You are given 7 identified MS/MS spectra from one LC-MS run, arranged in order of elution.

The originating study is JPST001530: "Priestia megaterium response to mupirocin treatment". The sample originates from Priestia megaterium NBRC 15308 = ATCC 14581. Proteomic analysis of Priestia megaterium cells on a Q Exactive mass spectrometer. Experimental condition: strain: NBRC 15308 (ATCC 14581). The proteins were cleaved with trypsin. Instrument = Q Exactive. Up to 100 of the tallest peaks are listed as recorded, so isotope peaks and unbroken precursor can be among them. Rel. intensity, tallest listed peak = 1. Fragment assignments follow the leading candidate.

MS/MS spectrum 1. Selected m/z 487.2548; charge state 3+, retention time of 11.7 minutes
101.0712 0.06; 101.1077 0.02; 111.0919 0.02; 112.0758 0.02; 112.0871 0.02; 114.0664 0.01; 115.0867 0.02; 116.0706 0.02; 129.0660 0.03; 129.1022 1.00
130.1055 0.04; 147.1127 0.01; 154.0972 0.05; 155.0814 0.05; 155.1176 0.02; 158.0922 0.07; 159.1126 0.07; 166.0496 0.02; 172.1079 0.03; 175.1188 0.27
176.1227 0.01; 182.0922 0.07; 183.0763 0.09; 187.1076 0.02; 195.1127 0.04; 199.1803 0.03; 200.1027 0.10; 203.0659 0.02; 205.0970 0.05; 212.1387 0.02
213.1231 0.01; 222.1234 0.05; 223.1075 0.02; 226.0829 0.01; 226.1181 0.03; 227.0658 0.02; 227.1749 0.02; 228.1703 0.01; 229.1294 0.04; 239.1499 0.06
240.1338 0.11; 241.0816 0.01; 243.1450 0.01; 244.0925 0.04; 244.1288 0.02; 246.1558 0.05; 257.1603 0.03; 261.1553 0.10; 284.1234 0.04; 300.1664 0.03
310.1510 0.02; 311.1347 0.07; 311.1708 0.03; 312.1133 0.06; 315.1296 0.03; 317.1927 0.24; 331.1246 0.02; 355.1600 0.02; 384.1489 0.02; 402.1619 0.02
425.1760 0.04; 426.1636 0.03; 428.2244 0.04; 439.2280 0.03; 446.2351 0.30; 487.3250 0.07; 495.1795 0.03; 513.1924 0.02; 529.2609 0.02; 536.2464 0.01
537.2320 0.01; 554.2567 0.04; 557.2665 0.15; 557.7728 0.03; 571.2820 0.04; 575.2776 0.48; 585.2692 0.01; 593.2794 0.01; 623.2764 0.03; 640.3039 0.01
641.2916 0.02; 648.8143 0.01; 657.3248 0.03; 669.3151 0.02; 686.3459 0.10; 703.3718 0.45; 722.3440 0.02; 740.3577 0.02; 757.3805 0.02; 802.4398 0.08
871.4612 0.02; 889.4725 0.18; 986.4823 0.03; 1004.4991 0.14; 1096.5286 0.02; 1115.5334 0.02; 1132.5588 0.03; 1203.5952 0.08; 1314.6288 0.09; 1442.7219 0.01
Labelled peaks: 575.2776 -> y5 | 703.3718 -> y6 | 446.2351 -> y4 | 175.1188 -> y1 | 317.1927 -> y3 | 889.4725 -> y8 | 557.2665 -> y5-H2O | 1004.4991 -> y9 | 240.1338 -> b2-NH3 | 200.1027 -> internal QA | 686.3459 -> y6-NH3 | 1314.6288 -> y12-NH3 | 802.4398 -> y7 | 1203.5952 -> y11 | 158.0922 -> y1-NH3 | 159.1126 -> internal SV-CO | 101.0712 -> immonium Q | 239.1499 -> b2-H2O | 246.1558 -> y2 | 554.2567 -> b5-NH3 | 428.2244 -> y4-H2O | 229.1294 -> y2-NH3 | 244.0925 -> internal QD | 571.2820 -> b5 | 172.1079 -> internal QA-CO | 657.3248 -> y12-H2O^2+ | 257.1603 -> b2 | 315.1296 -> internal AQD | 300.1664 -> y3-NH3 | 986.4823 -> y9-H2O | 439.2280 -> b4-NH3 | 311.1708 -> b3-NH3 | 1132.5588 -> y10 | 112.0871 -> immonium R-NH3 | 402.1619 -> internal AQDS | 641.2916 -> b6-NH3 | 871.4612 -> y8-H2O | 101.1077 -> a1 | 757.3805 -> b7 | 203.0659 -> internal DS | 740.3577 -> b7-NH3 | 1115.5334 -> y10-NH3 | 331.1246 -> internal QDS | 187.1076 -> internal SV | 228.1703 -> internal VK | 176.1227 -> y1 M+1 | 640.3039 -> b6-H2O
Likeliest peptide: KQAQDSVKEEAAR
Confidence in the match: 99%
Alternative assignments: none found
Intensity explained: 60%
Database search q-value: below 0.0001
Organism: Priestia megaterium

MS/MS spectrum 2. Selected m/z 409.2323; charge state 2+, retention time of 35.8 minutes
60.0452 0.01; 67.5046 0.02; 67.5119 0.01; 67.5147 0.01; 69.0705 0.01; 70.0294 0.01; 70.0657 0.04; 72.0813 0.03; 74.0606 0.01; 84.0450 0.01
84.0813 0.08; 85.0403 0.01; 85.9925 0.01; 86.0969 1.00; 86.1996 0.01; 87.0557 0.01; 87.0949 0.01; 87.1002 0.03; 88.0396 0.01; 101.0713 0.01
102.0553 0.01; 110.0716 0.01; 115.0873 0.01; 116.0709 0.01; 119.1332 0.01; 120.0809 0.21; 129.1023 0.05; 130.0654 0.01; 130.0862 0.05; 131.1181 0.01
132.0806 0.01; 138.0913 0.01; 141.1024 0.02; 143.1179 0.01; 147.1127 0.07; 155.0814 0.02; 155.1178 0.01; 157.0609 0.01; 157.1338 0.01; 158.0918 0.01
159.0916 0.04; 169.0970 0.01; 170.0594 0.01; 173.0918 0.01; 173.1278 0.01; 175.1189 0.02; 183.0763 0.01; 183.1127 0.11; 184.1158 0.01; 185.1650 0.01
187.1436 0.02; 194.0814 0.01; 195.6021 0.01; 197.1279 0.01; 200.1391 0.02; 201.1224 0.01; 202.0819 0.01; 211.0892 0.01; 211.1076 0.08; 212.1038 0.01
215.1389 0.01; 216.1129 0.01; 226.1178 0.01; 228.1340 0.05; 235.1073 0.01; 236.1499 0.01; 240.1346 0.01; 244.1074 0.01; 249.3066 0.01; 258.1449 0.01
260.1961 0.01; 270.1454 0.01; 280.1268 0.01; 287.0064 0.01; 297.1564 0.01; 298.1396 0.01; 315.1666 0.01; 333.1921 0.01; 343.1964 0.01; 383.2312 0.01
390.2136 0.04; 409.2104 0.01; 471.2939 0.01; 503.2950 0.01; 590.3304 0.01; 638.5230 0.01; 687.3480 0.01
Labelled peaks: 86.0969 -> immonium L/I | 183.1127 -> internal SL-H2O | 211.1076 -> b2-NH3 | 84.0813 -> immonium K-NH3 | 147.1127 -> y1 | 129.1023 -> y1-H2O | 130.0862 -> y1-NH3 | 228.1340 -> b2 | 390.2136 -> y3 | 159.0916 -> immonium W | 200.1391 -> a2 | 173.1278 -> internal SL-CO | 297.1564 -> b3-H2O | 244.1074 -> internal GW | 590.3304 -> y5 | 216.1129 -> internal GW-CO | 333.1921 -> y2 | 87.0557 -> immonium N | 184.1158 -> internal SL-H2O M+1 | 60.0452 -> immonium S | 202.0819 -> internal NS | 315.1666 -> b3 | 258.1449 -> internal SLG | 503.2950 -> y4 | 298.1396 -> b3-NH3 | 687.3480 -> y6-NH3 | 240.1346 -> internal SLG-H2O | 201.1224 -> internal SL
Likeliest peptide: LNSLGWK
Confidence in the match: 85%
Alternative assignments: other 15%
Intensity explained: 70%
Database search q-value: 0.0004
Organism: Priestia megaterium

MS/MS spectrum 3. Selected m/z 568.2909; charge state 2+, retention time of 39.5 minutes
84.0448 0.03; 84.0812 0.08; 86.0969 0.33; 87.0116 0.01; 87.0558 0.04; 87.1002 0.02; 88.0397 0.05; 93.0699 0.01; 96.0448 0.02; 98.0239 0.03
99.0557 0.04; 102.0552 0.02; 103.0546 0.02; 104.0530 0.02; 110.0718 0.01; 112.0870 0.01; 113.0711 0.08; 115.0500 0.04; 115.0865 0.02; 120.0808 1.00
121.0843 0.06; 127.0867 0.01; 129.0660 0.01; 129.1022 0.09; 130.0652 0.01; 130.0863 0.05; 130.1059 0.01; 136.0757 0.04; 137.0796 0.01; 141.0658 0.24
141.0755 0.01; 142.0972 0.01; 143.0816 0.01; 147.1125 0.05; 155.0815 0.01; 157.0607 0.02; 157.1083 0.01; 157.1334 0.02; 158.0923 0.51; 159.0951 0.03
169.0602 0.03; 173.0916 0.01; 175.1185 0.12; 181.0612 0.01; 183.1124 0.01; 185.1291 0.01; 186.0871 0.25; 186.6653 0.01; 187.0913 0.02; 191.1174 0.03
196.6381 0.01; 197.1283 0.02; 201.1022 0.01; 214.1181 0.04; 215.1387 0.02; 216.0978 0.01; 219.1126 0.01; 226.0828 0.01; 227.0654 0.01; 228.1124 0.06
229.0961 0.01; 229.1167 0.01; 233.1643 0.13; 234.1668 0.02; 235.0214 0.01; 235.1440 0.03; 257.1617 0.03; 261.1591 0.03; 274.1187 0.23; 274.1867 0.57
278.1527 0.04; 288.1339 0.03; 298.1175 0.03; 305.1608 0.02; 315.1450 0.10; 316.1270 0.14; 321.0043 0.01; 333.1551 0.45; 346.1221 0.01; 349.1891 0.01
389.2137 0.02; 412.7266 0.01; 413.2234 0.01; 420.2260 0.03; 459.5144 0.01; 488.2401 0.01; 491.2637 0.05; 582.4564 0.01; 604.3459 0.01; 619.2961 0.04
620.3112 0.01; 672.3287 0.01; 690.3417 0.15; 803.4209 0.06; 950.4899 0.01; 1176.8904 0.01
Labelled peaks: 120.0808 -> immonium F | 274.1867 -> y2 | 158.0923 -> a2 | 333.1551 -> b3 | 86.0969 -> immonium L/I | 186.0871 -> b2 | 690.3417 -> y6 | 316.1270 -> b3-NH3 | 233.1643 -> internal FI-CO | 175.1185 -> y1 | 315.1450 -> b3-H2O | 121.0843 -> immonium F M+1 | 803.4209 -> y7 | 88.0397 -> immonium D | 87.0558 -> a1 | 191.1174 -> internal AF-CO | 84.0448 -> immonium E-H2O | 159.0951 -> a2 M+1 | 261.1591 -> internal FI | 257.1617 -> y2-NH3 | 169.0602 -> b2-NH3 | 389.2137 -> y3 | 234.1668 -> internal FI-CO M+1 | 187.0913 -> b2 M+1 | 102.0552 -> immonium E | 157.1334 -> internal IA-CO | 87.1002 -> immonium L/I M+1 | 305.1608 -> a3 | 219.1126 -> internal AF | 185.1291 -> internal IA | 950.4899 -> y8 | 346.1221 -> internal TED | 112.0870 -> immonium R-NH3 | 672.3287 -> y6-H2O | 173.0916 -> internal AT | 157.1083 -> y1-H2O | 155.0815 -> internal AT-H2O
Likeliest peptide: NAFIATEDVR
Confidence in the match: 99%
Alternative assignments: none found
Intensity explained: 72%
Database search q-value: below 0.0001
Organism: Priestia megaterium

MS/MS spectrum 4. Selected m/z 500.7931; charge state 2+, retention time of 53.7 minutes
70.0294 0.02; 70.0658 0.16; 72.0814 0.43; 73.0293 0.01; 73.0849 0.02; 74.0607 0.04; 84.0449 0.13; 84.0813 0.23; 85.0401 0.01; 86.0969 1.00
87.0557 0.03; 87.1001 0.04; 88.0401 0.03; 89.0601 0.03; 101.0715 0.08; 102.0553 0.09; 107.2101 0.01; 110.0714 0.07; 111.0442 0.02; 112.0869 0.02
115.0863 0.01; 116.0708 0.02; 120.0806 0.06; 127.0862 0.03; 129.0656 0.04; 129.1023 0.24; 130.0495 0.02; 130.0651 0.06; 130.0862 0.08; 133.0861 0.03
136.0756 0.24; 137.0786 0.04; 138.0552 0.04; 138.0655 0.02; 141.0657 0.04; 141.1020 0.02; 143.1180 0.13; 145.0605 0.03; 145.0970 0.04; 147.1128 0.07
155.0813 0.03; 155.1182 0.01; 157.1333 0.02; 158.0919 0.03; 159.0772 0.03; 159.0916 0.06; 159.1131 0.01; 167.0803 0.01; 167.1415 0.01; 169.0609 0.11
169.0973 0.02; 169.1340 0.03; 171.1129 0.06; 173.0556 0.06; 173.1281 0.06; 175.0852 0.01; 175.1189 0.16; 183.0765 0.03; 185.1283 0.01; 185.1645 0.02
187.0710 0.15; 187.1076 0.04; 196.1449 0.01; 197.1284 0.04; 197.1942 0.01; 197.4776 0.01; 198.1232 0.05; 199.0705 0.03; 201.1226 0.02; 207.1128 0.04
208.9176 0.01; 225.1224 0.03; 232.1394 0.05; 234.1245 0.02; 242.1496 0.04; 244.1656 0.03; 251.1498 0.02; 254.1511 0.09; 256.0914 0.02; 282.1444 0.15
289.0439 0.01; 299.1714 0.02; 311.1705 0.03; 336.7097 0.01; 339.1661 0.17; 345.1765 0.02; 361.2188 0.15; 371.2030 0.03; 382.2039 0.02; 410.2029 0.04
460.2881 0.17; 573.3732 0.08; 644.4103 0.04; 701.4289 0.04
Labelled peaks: 86.0969 -> immonium L/I | 72.0814 -> immonium V | 339.1661 -> b4-H2O | 460.2881 -> y4 | 175.1189 -> y1 | 282.1444 -> b3-H2O | 361.2188 -> y3 | 187.0710 -> b2 | 84.0449 -> immonium E-H2O | 143.1180 -> internal GL-CO | 169.0609 -> b2-H2O | 102.0553 -> a1 | 573.3732 -> y5 | 101.0715 -> internal GA-CO | 171.1129 -> internal GL | 701.4289 -> y7 | 187.1076 -> internal VS | 644.4103 -> y6 | 242.1496 -> internal LGA | 410.2029 -> b5-H2O | 129.0656 -> internal GA | 87.1001 -> immonium L/I M+1 | 159.0772 -> a2 | 158.0919 -> y1-NH3 | 73.0849 -> immonium V M+1 | 169.0973 -> internal VS-H2O | 112.0869 -> immonium R-NH3 | 157.1333 -> internal AI-CO | 299.1714 -> internal GLGA | 185.1283 -> internal AI | 159.1131 -> internal VS-CO
Likeliest peptide: EGLGAIVSVR
Confidence in the match: 99%
Alternative assignments: none found
Intensity explained: 57%
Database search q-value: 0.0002
Organism: Priestia megaterium

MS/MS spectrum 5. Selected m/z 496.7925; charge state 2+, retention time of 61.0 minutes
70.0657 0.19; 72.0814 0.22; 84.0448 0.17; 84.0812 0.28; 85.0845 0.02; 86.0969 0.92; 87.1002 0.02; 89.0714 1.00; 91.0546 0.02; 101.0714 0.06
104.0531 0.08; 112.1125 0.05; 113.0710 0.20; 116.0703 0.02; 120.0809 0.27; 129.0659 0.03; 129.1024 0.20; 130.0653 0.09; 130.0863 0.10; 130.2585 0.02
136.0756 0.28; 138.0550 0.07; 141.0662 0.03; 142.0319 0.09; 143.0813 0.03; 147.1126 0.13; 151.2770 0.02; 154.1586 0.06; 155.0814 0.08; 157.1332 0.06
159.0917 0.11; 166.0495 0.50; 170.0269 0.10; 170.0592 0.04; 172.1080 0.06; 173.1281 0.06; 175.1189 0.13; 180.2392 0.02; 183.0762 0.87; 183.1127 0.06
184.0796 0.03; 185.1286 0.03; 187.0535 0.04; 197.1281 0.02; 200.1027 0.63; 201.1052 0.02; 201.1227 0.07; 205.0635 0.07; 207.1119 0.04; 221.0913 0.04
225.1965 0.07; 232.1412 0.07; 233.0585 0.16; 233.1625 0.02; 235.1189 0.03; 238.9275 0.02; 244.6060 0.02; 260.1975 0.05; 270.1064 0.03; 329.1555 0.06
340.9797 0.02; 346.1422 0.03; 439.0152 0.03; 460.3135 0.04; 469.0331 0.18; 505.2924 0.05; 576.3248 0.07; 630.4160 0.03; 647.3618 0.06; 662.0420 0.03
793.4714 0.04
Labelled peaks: 86.0969 -> immonium L/I | 183.0762 -> b2-NH3 | 200.1027 -> b2 | 84.0812 -> immonium K-NH3 | 136.0756 -> immonium Y | 129.1024 -> y1-H2O | 84.0448 -> immonium Q-NH3 | 147.1126 -> y1 | 130.0863 -> y1-NH3 | 101.0714 -> immonium Q | 172.1080 -> a2 | 260.1975 -> y2 | 460.3135 -> y4 | 793.4714 -> y7 | 184.0796 -> b2-NH3 M+1 | 630.4160 -> y6 | 346.1422 -> b3-NH3 | 87.1002 -> immonium L/I M+1 | 85.0845 -> immonium K-NH3 M+1 | 201.1052 -> b2 M+1
Likeliest peptide: AQYGLSLLK
Confidence in the match: 99%
Alternative assignments: none found
Intensity explained: 45%
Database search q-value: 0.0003
Organism: Priestia megaterium

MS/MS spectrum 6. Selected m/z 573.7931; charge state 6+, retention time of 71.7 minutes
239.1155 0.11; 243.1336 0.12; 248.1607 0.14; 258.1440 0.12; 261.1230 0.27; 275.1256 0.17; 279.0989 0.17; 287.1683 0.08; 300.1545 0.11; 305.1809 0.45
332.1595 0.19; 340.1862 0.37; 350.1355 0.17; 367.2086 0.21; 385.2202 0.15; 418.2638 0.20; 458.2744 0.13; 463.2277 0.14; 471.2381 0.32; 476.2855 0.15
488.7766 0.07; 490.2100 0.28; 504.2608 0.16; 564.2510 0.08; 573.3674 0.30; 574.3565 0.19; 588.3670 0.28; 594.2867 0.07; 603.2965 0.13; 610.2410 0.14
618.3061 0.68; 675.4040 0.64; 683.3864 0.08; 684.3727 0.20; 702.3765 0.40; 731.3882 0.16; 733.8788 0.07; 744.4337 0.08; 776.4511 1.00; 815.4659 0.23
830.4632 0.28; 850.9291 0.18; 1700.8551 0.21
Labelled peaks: 702.3765 -> b6 | 340.1862 -> internal LPE | 815.4659 -> b7 | 1700.8551 -> y14 | 367.2086 -> y3-H2O | 684.3727 -> b6-H2O | 332.1595 -> internal PYA | 850.9291 -> y14^2+ | 350.1355 -> internal AYD | 504.2608 -> y4-H2O | 731.3882 -> y6-H2O | 385.2202 -> y3 | 476.2855 -> b4 | 463.2277 -> internal PHID | 248.1607 -> y2 | 458.2744 -> b4-H2O | 300.1545 -> internal DAL | 287.1683 -> b5^2+ | 733.8788 -> y12^2+
Likeliest peptide: AYKLPELPYAYDALEPHIDKETMNIHHTK
Confidence in the match: 90%
Alternative assignments: none found
Intensity explained: 36%
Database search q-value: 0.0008
Organism: Priestia megaterium
Apparently also in the isolation window: VLKPGGMFITSGIISAK (3+), giving 305.1809 -> y3 | 418.2638 -> y4 | 588.3670 -> y6 | 675.4040 -> y7 | 683.3864 -> b7 | 776.4511 -> y8 | 830.4632 -> b8

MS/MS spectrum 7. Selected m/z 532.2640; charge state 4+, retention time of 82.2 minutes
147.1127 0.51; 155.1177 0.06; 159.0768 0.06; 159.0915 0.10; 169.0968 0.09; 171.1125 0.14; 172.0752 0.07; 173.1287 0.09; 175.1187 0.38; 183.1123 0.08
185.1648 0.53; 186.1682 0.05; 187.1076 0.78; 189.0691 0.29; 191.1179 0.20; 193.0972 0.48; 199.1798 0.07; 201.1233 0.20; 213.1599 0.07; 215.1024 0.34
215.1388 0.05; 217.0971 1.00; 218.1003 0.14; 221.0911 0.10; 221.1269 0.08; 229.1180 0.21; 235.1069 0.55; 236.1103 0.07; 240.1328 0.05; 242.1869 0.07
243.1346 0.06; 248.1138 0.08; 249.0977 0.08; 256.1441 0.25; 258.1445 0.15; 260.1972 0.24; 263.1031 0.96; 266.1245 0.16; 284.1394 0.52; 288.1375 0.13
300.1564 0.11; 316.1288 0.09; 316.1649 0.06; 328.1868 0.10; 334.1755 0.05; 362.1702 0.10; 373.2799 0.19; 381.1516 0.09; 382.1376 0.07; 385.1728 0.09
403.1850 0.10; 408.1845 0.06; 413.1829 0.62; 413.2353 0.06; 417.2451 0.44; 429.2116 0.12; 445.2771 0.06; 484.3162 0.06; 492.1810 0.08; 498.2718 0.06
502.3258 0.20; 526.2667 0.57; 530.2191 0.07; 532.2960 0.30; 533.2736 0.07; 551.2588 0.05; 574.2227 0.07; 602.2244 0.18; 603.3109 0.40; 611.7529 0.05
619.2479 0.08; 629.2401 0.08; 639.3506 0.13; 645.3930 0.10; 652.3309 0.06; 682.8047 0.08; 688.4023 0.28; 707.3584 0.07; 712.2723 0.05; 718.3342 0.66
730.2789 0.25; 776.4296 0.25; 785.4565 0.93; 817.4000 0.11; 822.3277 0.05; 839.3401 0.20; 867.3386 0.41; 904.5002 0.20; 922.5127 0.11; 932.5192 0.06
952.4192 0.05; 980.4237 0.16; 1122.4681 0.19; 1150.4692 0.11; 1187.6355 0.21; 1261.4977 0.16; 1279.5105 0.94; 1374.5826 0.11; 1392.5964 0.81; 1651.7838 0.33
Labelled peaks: 263.1031 -> b2 | 785.4565 -> y6 | 413.1829 -> internal PWE | 526.2667 -> internal PWEL | 235.1069 -> a2 | 147.1127 -> y1 | 1651.7838 -> y13 | 688.4023 -> y5 | 260.1972 -> y2 | 1187.6355 -> y9 | 904.5002 -> y7-H2O | 502.3258 -> y4 | 373.2799 -> y3 | 639.3506 -> internal PWELI | 429.2116 -> internal WEL | 817.4000 -> y13-H2O^2+ | 922.5127 -> y7 | 362.1702 -> b3 | 159.0915 -> immonium W | 403.1850 -> internal HQH | 381.1516 -> internal DHQ | 242.1869 -> y2-H2O | 382.1376 -> internal EDH | 707.3584 -> y11-H2O^2+ | 236.1103 -> a2 M+1 | 484.3162 -> y4-H2O | 551.2588 -> y13^3+ | 334.1755 -> a3
Likeliest peptide: FDVIGYEDHQHPWELIK
Confidence in the match: 99%
Alternative assignments: none found
Intensity explained: 33%
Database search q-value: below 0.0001
Organism: Priestia megaterium
Apparently also in the isolation window: VEVALYTVDADLER (3+), giving 175.1187 -> y1 | 229.1180 -> b2 | 328.1868 -> b3 | 417.2451 -> y3 | 603.3109 -> y5 | 718.3342 -> y6